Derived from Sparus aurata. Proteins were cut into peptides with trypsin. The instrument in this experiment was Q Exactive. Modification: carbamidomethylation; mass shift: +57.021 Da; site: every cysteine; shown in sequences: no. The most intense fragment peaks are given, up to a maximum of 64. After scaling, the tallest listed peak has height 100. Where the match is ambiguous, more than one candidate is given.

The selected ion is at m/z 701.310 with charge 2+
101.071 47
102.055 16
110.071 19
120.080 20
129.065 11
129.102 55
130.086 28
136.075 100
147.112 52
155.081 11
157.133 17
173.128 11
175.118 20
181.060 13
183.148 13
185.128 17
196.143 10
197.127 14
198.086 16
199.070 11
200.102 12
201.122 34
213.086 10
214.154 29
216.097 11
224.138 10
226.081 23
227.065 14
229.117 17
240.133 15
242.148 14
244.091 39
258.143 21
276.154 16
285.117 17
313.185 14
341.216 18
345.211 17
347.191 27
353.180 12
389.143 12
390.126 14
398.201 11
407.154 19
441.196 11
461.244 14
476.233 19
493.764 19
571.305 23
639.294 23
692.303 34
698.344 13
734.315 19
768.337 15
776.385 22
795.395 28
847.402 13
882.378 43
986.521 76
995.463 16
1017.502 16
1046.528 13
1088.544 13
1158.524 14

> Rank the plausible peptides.
QDYLNEYEAEK
Reliability: very high
Lower-ranked matches: none close

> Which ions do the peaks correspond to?
101.071 [a1], 102.055 [immonium E], 129.102 [y1-H2O], 130.086 [y1-NH3], 136.075 [immonium Y], 147.112 [y1], 216.097 [a2], 226.081 [b2-H2O], 227.065 [b2-NH3], 244.091 [b2], 258.143 [y2-H2O], 276.154 [y2], 347.191 [y3], 389.143 [b3-H2O], 390.126 [b3-NH3], 407.154 [b3], 476.233 [y4], 639.294 [y5], 692.303 [p-H2O 2+], 768.337 [y6], 882.378 [y7], 995.463 [y8], 1158.524 [y9]
Likely also present: LAQAGLLAEEEEK (2+), giving 185.128 [b2], 313.185 [b3], 734.315 [y6], 847.402 [y7], 1017.502 [y9], 1088.544 [y10]